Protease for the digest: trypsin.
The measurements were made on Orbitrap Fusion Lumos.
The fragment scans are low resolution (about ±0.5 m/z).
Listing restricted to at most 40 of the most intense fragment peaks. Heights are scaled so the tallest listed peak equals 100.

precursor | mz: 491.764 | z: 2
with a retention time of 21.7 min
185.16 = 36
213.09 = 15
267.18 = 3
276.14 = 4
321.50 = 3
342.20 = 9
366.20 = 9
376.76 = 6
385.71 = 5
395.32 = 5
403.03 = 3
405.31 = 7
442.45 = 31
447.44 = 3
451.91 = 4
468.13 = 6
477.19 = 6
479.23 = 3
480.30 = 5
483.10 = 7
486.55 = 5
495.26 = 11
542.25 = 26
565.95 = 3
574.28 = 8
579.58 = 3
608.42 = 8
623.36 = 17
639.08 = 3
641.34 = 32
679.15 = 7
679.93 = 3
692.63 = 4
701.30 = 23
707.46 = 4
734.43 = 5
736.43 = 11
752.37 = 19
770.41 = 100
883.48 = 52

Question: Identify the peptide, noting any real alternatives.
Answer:
- VLEVHEKE - 0.99

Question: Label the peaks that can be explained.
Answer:
a2	185.16
b2	213.09
y2	276.14
b3	342.20
y6++	385.71
y3	405.31
y7++	442.45
y4	542.25
y5-H2O	623.36
y5	641.34
b6	707.46
y6-H2O	752.37
y6	770.41
y7	883.48

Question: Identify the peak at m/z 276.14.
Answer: m/z 276.14: y2, the last 2 residues (KE), charge 1+.

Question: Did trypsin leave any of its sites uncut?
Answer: The missed-cleavage count is 1, with no cut after K7.

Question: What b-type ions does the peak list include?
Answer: b2, b3 and b6.

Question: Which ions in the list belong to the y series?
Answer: y2, y3, y4, y5, y6 and y7.